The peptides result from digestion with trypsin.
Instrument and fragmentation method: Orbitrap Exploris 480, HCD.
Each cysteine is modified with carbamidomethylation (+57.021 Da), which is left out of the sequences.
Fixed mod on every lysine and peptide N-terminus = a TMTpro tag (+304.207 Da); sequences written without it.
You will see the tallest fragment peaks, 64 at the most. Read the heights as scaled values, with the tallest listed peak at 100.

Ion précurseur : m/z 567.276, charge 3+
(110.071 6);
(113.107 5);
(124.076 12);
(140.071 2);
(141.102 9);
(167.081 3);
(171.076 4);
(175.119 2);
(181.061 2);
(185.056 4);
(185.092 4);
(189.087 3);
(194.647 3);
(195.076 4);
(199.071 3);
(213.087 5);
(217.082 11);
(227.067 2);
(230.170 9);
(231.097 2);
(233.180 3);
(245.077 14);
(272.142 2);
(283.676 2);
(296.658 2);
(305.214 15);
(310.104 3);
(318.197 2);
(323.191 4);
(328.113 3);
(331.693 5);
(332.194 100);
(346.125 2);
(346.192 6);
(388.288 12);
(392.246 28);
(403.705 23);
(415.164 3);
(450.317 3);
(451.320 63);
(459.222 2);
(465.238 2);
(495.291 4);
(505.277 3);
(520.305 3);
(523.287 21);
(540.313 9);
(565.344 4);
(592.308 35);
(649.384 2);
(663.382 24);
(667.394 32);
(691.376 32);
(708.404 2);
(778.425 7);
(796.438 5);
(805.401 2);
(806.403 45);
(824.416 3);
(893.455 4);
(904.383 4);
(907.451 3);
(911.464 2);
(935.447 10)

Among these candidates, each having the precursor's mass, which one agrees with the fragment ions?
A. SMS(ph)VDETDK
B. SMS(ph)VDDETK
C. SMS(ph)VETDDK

Candidate A. Number of matched b and y ions: 8 for A, 6 for B and 5 for C.

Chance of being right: 0.99
Peak annotations: {"y1": 451.320, "b5-H3PO4": 806.403, "b3-H3PO4": 592.308, "y3": 667.394, "b4-H3PO4": 691.376, "b1": 392.246, "b2": 523.287, "intact tag": 305.214, "DE internal": 245.077, "TD internal": 217.082, "b6-H3PO4": 935.447, "y4-H2O": 778.425, "ET-H2O internal": 213.087, "y4": 796.438, "y5-H2O": 893.455, "b5": 904.383, "a2": 495.291, "TD-CO internal": 189.087, "DET-H2O internal": 328.113, "b2-H2O": 505.277, "TD-H2O internal": 199.071, "y3-H2O": 649.384, "y5": 911.464, "y2++": 283.676, "ET internal": 231.097, "DET internal": 346.125, "DE-H2O internal": 227.067}